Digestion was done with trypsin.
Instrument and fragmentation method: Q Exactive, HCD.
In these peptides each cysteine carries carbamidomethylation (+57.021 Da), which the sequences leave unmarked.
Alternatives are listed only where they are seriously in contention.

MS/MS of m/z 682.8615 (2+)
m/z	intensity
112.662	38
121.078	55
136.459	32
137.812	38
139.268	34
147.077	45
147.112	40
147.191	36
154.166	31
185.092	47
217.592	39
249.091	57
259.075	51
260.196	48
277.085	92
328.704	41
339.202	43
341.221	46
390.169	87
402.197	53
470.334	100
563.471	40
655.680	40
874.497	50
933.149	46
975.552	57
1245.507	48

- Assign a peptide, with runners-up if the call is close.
  - M(ox)ELTDAAFPLLK [99%]

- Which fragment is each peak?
  147.112 y1 | 249.091 a2 | 259.075 b2-H2O | 260.196 y2 | 277.085 b2 | 390.169 b3 | 470.334 y4 | 874.497 y8 | 975.552 y9

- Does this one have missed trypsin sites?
  None were missed.

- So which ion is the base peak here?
  The annotation at m/z 470.334 is y4, which stands for the last 4 residues (PLLK), charge 1+.

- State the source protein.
  Malate dehydrogenase (LOC112273839, A9TI25), residues 56 to 67.

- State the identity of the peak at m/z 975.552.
  m/z 975.552 represents y9, namely the last 9 residues (TDAAFPLLK), charge 1+.